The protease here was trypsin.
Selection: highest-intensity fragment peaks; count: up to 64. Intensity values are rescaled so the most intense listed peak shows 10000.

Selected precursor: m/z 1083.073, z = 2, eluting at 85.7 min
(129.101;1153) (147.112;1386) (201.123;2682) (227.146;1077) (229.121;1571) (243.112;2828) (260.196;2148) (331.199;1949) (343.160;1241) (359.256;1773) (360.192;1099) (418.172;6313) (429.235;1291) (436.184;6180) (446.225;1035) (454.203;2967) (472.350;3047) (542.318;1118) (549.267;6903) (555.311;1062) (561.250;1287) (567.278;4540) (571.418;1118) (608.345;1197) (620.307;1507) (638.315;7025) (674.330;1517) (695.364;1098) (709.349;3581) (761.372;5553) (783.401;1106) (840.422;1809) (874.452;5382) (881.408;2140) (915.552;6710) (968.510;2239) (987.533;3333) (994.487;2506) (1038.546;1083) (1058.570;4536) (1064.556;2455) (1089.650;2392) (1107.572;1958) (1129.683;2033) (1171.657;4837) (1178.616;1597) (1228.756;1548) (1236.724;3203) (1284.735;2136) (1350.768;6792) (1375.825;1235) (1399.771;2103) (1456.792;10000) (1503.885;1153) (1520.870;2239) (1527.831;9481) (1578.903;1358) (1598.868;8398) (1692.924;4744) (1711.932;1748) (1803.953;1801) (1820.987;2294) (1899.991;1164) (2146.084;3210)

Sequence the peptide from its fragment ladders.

Charge 2+ and m/z 1083.073 put the neutral mass of the precursor at 2164.131 Da.

From a start of water plus a proton (19.018), the y ions read from the C-terminal end:
y1 147.112: +128.094 = K
y3 331.199: +184.087 = a mass that would fit P + S
y4 446.225: +115.026 = D
y5 561.250: +115.025 = D
y6 674.330: +113.080 = L/I
y7 761.372: +87.042 = S
y8 874.452: +113.080 = L/I
y9 987.533: +113.081 = L/I
y10 1058.570: +71.037 = A
y11 1171.657: +113.087 = L/I
y12 1284.735: +113.078 = L/I
y13 1399.771: +115.036 = D
y14 1456.792: +57.021 = G
y15 1527.831: +71.039 = A
y16 1598.868: +71.037 = A
y17 1711.932: +113.064 = L/I
End of the y ladder to MH+: 453.21 = a gap, left open

The b series is read from the N-terminus and starts from a proton (1.007):
b? 567.278: +566.271 = a gap, left open
b? 638.315: +71.037 = A
b? 709.349: +71.034 = A
b? 881.408: +172.059 = a mass that would fit D + G
b? 994.487: +113.079 = L/I
b? 1107.572: +113.085 = L/I
b? 1178.616: +71.044 = A

So far the sequence reads {453.21}LAAGDLLALLSLDD{184.087}K, with masses in place of the unread parts. Mass does not tell L from I, so L stands for either.

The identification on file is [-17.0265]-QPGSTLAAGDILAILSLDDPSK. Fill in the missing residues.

453.21 = [-17.0265]-QPGST (calculated 453.186)
184.087 = PS (calculated 184.085)
The peptide's calculated mass is 2164.126 Da.

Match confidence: 0.99
Fragment assignments: 129.101 -> y1-H2O+; 147.112 -> y1+; 201.123 -> int(LS); 229.121 -> int(DI); 331.199 -> y3+; 343.160 -> int(PGST); 429.235 -> int(LSLD); 436.184 -> b5-H2O+; 446.225 -> y4+; 549.267 -> b6-H2O+; 561.250 -> y5+; 567.278 -> b6+; 620.307 -> b7-H2O+; 638.315 -> b7+; 674.330 -> y6+; 709.349 -> b8+; 761.372 -> y7+; 874.452 -> y8+; 881.408 -> b10+; 987.533 -> y9+; 994.487 -> b11+; 1058.570 -> y10+; 1107.572 -> b12+; 1171.657 -> y11+; 1178.616 -> b13+; 1284.735 -> y12+; 1399.771 -> y13+; 1456.792 -> y14+; 1527.831 -> y15+; 1598.868 -> y16+; 1711.932 -> y17+